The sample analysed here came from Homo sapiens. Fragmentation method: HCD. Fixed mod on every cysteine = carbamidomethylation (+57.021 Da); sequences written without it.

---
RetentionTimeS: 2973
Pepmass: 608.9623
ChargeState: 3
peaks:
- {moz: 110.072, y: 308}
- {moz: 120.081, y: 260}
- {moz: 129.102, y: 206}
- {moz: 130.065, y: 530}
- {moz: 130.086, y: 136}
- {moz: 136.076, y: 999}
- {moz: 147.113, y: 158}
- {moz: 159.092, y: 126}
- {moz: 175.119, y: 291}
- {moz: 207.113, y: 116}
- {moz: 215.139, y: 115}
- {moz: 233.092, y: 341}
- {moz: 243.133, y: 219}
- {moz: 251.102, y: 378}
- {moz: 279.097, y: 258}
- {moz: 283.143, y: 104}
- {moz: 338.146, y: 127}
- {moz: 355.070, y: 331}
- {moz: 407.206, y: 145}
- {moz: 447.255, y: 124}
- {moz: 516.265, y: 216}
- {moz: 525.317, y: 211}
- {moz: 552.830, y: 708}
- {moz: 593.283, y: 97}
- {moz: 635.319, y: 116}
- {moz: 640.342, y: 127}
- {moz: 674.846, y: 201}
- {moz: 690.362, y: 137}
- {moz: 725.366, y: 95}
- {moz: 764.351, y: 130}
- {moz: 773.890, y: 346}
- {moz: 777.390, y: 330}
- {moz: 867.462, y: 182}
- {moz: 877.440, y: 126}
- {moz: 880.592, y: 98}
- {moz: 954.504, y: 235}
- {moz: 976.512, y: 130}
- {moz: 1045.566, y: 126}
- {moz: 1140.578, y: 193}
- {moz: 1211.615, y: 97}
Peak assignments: 147.113 y1 +K, 525.317 y4 +HQL, 640.342 y5 +D, 867.462 y8 +GGL, 954.504 y9 +S, 1140.578 y10 +W, 1211.615 y11 +A, 674.846 y12^2 +H, 725.366 y13^2 +T, 773.890 y14^2 +P, 516.265 y14^3, 279.097 b2 +YD, 129.102 y1-18, 130.086 y1-17, 251.102 a2, 407.206 internal PTHA, 593.283 internal PTHAW, 110.072 Imm-H, 136.076 Imm-Y, 159.092 Imm-W
Peptide matches: {"YDPTHAWSGGLDHQLK": "99%"}
Modified residues: none; Chemical formula: C82H117N23O25; Matched intensity: 51%; Protein match: Mitotic checkpoint protein BUB3 (BUB3, O43684); Protein positions: 65-80; Protein's organism: Homo sapiens; Precursor neutral mass: 1823.865 Da